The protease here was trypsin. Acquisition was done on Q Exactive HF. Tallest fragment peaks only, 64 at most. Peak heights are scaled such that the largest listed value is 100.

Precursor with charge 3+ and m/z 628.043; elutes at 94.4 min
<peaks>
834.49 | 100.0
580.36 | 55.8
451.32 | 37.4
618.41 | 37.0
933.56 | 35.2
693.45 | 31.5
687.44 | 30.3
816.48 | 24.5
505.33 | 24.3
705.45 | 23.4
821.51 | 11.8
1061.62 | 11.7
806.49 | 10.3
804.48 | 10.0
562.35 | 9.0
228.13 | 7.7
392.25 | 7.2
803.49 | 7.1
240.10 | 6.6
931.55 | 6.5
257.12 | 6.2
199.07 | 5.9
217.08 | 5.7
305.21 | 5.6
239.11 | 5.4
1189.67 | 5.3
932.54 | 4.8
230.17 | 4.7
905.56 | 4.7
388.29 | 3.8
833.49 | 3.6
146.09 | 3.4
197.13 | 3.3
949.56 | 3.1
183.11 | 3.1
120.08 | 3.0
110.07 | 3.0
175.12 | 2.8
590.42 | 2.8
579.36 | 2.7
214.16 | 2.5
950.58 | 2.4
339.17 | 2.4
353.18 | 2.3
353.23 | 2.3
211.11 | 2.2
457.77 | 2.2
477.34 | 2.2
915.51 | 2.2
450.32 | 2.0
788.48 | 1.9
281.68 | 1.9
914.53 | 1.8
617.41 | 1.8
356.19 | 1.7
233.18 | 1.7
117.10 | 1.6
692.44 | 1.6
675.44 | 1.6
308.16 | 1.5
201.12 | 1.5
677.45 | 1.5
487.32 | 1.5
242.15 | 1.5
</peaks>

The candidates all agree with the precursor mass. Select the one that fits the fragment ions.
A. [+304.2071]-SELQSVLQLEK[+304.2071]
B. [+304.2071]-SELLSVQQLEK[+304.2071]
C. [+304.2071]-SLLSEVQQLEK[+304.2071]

C, which is [+304.2071]-SLLSEVQQLEK[+304.2071]. Looking at matched b and y ions, we get 7 for A, 10 for B and 13 for C.

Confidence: firm
Explained peaks: y1 = 451.32, y2 = 580.36, y3 = 693.45, y4 = 821.51, y5 = 949.56, b1 = 392.25, b2 = 505.33, b3 = 618.41, b4 = 705.45, b5 = 834.49, b6 = 933.56, b7 = 1061.62, b8 = 1189.67, y2-H2O = 562.35, y2-H2O²⁺ = 281.68, y3-H2O = 675.44, y4-H2O = 803.49, y4-NH3 = 804.48, y5-H2O = 931.55, y5-NH3 = 932.54, b2-H2O = 487.32, b4-H2O = 687.44, b5-H2O = 816.48, a2 = 477.34, a3 = 590.42, a4 = 677.45, a5 = 806.49, a6 = 905.56, internal LS-H2O = 183.11, internal SE-H2O = 199.07, internal LS = 201.12, internal QL-CO = 214.16, internal SE = 217.08, internal VQ = 228.13, internal QL = 242.15, internal QQ = 257.12, internal VQQ = 356.19, whole tag = 305.21